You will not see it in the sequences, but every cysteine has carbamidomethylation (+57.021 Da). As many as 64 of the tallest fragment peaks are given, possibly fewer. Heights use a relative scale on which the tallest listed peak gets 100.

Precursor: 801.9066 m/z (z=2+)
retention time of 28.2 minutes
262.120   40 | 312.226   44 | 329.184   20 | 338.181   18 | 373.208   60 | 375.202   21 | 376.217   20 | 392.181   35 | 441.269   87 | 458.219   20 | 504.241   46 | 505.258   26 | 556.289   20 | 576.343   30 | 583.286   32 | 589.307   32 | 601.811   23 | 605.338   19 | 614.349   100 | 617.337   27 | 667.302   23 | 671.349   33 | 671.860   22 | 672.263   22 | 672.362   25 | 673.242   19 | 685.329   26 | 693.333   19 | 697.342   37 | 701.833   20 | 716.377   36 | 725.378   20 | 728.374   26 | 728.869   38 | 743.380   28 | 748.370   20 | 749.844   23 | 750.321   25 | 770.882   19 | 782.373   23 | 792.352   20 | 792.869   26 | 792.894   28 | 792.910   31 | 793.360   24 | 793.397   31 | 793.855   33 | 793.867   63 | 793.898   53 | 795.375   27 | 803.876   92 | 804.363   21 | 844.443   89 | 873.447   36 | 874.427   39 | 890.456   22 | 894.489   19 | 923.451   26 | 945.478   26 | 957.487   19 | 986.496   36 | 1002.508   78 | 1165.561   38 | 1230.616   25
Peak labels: 373.21 y3 +PEK, 986.50 y8, 671.35 y11(2+) +IEL, 728.37 y12(2+) +N, 262.12 b2 +FN, 375.20 b3 +I, 504.24 b4 +E, 617.34 b5 +L, 1230.62 b10, 728.87 b12(2+) +PE, 792.91 precursor-18(2+), 793.40 precursor-17(2+), 793.90 precursor-17(2+) isotope
Call: FNIELDENRVPEK - 0.99
Modified residues: none; Formula: C70H111N19O24; Theoretical neutral mass: 1601.8049 Da; Explained intensity: 22%; Bond coverage: 7 of 12; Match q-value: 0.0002; Protein: Gliding motility-associated protein GldC (BB050_00818, A0A1G5KC73); Neutral mass: 1601.799 Da; Residues whose order the peaks leave open: D6-V10, P11-E12

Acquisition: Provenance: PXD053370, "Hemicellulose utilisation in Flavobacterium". The sample was prepared from Flavobacterium sp. F52. The sample: material: whole cells; medium: minimal A medium with glucose. The proteins had been digested by trypsin. Measured on Orbitrap Fusion.